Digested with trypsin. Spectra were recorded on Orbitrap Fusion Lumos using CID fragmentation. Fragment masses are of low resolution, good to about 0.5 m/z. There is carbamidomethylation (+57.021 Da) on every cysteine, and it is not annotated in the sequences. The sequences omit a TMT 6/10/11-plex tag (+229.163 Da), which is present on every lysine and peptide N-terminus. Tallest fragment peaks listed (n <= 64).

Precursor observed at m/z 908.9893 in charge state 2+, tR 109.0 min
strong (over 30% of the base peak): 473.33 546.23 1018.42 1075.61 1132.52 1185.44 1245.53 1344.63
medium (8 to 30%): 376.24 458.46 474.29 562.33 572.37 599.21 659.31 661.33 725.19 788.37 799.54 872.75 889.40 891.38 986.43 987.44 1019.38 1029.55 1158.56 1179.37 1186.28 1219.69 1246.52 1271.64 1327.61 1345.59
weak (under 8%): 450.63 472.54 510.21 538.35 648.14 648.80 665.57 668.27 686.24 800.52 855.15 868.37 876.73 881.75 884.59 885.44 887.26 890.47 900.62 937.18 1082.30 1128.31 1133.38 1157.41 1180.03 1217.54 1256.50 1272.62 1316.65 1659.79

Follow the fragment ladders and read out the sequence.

From precursor m/z 908.9893 and charge 2+, the neutral mass comes to 1815.964 Da.

For the y series, read from the C-terminus and start from water plus a proton (19.018):
y1 376.24: +357.22 = K(+229.16)
y2 473.33: +97.09 = P
y3 572.37: +99.04 = V
y5 799.54: +227.17 = possibly A + R, or L/I + N, or Q + V (order not shown)
y7 1029.55: +230.01 = possibly D + D, or E + T, or M + V (order not shown)
y8 1158.56: +129.01 = E
y9 1271.64: +113.08 = L/I
Beyond the last y ion, up to the whole peptide (MH+): 545.33 = possibly C(+57.02) + R, after taking off the terminal +229.16 (order not shown)

b ladder (N-terminus first), start = proton (1.007):
b ion 546.23: +545.22 = possibly C(+57.02) + R, after taking off the terminal +229.16 (order not shown)
b ion 659.31: +113.08 = L/I
b ion 788.37: +129.06 = E
b ion 1018.42: +230.05 = possibly D + D, or E + T, or M + V (order not shown)
b ion 1132.52: +114.10 = N
b ion 1245.53: +113.01 = L/I
b ion 1344.63: +99.10 = V
MH+ - H2O - last b ion: 454.33 = possibly K(+229.16) + P (order not shown)

What the steps support is <545.22>LE<230.05>NLVPK; they leave the rest open. Leu and Ile weigh the same, so both are written L.

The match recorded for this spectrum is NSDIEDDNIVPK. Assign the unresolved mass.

- (+229.16)-NSD: calculated 545.265, observed 545.22
- DD: calculated 230.054, observed 230.05
Its calculated mass is 1815.962 Da, and the precursor gives 1815.964.

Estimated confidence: 0.99
Ion assignments: y1 +K 376.24, y2 +P 473.33, y3 +V 572.37, y5 +NI 799.54, y7 +DD 1029.55, y8 +E 1158.56, y9 +I 1271.64, b3 +NSD 546.23, b4 +I 659.31, b5 +E 788.37, b7 +DD 1018.42, b8 +N 1132.52, b9 +I 1245.53, b10 +V 1344.63, b6-H2O 885.44, b10-NH3 1327.61, a9 1217.54, a10 1316.65, y2 M+1 474.29, y5 M+1 800.52, b7 M+1 1019.38, b8 M+1 1133.38, b9 M+1 1246.52, y9 M+1 1272.62, b10 M+1 1345.59